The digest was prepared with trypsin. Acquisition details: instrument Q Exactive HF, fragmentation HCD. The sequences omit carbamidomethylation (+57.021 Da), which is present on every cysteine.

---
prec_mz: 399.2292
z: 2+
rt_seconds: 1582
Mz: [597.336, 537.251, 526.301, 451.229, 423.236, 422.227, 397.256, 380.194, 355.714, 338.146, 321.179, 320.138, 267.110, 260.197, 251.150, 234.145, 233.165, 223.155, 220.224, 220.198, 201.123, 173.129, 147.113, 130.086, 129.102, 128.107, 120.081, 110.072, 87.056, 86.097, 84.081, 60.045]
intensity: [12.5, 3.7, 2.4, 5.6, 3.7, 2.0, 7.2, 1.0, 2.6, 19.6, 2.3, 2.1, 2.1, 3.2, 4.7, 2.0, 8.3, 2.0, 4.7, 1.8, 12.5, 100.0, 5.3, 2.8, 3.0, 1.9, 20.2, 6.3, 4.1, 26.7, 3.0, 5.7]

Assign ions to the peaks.
a2 173.13 | Imm-L/I 86.10 | AEH internal 338.15 | b2 201.12 | y5 597.34 | y3 397.26 | Imm-H 110.07 | a1 60.05 | LAEH internal 451.23 | y1 147.11 | HL internal 251.15 | y2 260.20 | y1-H2O 129.10 | Imm-K-NH3 84.08 | y1-NH3 130.09 | y6^2 355.71 | y4 526.30 | EH internal 267.11 | AEH-H2O internal 320.14 | HL-CO internal 223.16 | EHL internal 380.19

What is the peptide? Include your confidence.
#1 SLAEHLK - 0.99

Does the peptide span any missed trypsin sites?
Count: 0.